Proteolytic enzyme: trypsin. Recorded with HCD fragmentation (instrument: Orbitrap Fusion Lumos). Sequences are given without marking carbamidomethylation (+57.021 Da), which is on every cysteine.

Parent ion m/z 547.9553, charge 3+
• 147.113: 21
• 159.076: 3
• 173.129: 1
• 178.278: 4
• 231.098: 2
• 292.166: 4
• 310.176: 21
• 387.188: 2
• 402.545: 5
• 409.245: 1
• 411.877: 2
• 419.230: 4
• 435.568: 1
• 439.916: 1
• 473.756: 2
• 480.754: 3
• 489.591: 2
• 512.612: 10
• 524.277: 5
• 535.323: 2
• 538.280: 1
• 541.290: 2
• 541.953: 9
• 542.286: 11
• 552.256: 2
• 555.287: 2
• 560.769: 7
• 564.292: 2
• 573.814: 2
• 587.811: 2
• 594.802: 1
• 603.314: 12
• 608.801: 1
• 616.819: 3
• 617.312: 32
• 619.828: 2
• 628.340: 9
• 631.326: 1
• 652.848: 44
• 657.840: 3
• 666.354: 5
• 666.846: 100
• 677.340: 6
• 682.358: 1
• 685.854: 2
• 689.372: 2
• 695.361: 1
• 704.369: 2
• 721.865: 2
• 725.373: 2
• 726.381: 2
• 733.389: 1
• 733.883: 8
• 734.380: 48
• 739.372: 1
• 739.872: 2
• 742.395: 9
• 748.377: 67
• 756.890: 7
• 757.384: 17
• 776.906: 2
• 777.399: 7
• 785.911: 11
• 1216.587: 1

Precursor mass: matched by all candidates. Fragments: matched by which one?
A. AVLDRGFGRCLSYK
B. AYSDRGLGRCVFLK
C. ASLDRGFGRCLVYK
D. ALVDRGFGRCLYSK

Answer: C

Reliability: 0.99
Peaks accounted for: 147.113 y1, 159.076 b2, 292.166 y2-H2O, 310.176 y2, 387.188 b4, 409.245 y3, 480.754 b9 2+, 524.277 y13 3+, 541.953 p-H2O 3+, 542.286 p-NH3 3+, 552.256 b10-NH3 2+, 560.769 b10 2+, 608.801 b11-NH3 2+, 617.312 b11 2+, 619.828 y10-NH3 2+, 628.340 y10 2+, 657.840 b12-H2O 2+, 666.846 b12 2+, 677.340 y11-NH3 2+, 682.358 y5, 685.854 y11 2+, 733.389 y12-H2O 2+, 733.883 y12-NH3 2+, 739.372 b13-H2O 2+, 739.872 b13-H2O 2+ 13C, 742.395 y12 2+, 748.377 b13 2+, 776.906 y13-H2O 2+, 777.399 y13-NH3 2+, 785.911 y13 2+, 1216.587 b11-NH3